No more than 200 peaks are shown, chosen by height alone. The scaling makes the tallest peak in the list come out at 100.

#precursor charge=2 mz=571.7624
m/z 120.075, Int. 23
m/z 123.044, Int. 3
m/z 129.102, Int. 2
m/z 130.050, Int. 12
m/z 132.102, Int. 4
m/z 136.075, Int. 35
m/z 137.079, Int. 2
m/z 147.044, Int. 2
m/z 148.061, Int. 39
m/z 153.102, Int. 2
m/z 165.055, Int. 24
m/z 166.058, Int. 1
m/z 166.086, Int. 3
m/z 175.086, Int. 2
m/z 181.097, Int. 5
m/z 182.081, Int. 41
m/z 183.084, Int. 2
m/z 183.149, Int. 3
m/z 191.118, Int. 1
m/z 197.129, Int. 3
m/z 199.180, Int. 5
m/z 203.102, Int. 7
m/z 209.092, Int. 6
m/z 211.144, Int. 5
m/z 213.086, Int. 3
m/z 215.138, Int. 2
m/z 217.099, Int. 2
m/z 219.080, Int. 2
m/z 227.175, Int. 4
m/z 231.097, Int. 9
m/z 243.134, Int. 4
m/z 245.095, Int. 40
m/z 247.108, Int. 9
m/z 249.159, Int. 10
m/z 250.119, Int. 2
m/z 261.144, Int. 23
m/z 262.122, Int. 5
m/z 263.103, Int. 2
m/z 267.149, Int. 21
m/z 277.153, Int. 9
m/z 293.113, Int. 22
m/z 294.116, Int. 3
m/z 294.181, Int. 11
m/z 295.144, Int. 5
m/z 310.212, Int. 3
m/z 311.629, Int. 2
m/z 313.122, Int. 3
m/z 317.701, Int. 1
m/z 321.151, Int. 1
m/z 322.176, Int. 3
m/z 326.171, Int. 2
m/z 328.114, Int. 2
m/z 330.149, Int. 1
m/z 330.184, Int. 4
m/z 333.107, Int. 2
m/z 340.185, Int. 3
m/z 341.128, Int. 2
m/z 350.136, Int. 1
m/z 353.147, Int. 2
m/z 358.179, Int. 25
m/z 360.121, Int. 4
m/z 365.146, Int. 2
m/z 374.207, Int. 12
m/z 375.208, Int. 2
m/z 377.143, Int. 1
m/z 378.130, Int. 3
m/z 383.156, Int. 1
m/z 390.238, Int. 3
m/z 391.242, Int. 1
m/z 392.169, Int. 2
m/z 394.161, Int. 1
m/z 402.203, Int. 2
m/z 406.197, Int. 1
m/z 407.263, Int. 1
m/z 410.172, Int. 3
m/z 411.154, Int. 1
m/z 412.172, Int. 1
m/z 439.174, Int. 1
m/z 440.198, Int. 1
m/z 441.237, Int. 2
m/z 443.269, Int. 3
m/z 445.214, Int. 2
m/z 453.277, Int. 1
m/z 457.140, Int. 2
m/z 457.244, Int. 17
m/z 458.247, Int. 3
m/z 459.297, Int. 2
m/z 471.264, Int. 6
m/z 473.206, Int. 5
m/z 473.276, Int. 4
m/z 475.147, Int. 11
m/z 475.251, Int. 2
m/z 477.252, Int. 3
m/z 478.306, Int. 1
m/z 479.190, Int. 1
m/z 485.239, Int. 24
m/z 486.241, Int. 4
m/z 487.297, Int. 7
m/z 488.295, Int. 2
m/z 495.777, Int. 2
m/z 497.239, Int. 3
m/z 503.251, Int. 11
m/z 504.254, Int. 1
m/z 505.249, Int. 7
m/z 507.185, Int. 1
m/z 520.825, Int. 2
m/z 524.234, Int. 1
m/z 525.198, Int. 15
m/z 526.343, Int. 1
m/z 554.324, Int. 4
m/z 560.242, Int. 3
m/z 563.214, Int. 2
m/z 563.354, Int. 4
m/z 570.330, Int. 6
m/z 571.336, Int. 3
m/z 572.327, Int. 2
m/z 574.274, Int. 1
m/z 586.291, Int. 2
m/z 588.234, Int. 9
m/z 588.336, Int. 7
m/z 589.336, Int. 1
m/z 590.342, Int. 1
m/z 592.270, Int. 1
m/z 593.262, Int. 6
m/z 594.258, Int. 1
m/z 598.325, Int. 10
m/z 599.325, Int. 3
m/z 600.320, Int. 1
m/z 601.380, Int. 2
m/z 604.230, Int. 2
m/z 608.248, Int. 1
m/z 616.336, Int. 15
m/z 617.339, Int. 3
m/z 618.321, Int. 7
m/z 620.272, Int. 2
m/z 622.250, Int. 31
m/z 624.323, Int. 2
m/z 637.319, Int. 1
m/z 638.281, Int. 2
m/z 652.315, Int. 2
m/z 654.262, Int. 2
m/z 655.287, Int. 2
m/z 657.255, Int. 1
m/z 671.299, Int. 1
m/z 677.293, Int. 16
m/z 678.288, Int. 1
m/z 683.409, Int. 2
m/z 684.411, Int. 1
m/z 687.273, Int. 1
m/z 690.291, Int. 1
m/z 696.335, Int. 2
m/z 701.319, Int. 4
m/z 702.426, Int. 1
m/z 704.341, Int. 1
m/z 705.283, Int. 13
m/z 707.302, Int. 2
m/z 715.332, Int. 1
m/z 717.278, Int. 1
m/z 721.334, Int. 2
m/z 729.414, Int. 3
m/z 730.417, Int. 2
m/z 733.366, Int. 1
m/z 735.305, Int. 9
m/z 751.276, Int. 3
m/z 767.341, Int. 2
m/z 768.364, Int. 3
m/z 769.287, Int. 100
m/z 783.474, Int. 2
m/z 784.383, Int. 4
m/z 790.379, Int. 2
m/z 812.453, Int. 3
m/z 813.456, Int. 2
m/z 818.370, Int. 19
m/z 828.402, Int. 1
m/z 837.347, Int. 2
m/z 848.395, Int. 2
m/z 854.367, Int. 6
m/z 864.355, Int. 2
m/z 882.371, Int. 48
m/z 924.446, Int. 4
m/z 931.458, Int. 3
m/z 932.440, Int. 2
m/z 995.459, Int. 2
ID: FFDDPM(ox)LLE
Assignment confidence: 99%
Elemental formula: C53H75N9O17S
Monoisotopic mass: 1141.5002 Da
Mass error: +8.8 ppm
Explained intensity: 39%
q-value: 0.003
Protein: 116 kDa U5 small nuclear ribonucleoprotein component (EFTUD2, Q15029)
Location: 952-960
Fragment matches:
* 148.061 = y1
* 261.144 = y2
* 618.321 = y5
* 295.144 = b2
* 410.172 = b3
* 525.198 = b4
* 622.250 = b5
* 769.287 = b6
* 882.371 = b7
* 995.459 = b8
* 130.050 = y1-H2O
* 243.134 = y2-H2O
* 503.251 = y4-H2O
* 715.332 = y6-H2O
* 507.185 = b4-H2O
* 705.283 = b6-CH4SO
* 751.276 = b6-H2O
* 818.370 = b7-CH4SO
* 864.355 = b7-H2O
* 931.458 = b8-CH4SO
* 267.149 = a2
* 594.258 = a5
* 328.114 = internal DDP
* 358.179 = internal PM(ox)L
* 360.121 = internal DPM(ox)
* 378.130 = internal FDD
* 471.264 = internal PM(ox)LL
* 473.206 = internal DPM(ox)L
* 475.147 = internal DDPM(ox)
* 504.254 = y4-H2O+i
Probably co-isolated: EPIYIITEY/2 at m/z 570.80, with y1 182.081, b3 340.185, y3 412.172, b5 616.336, b6 729.414

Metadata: Species: Homo sapiens. The sample: strain: C1R.B*35:01; material: B-lymphoblastoid cells; genotype: transfected with HLA-B*35:01; treatment: uninfected; extract: HLA class I peptides immunopurified with W6/32 antibody; fraction: pool 7. No enzymatic digestion preceded the measurement of these peptides. Acquisition instrument: Q Exactive.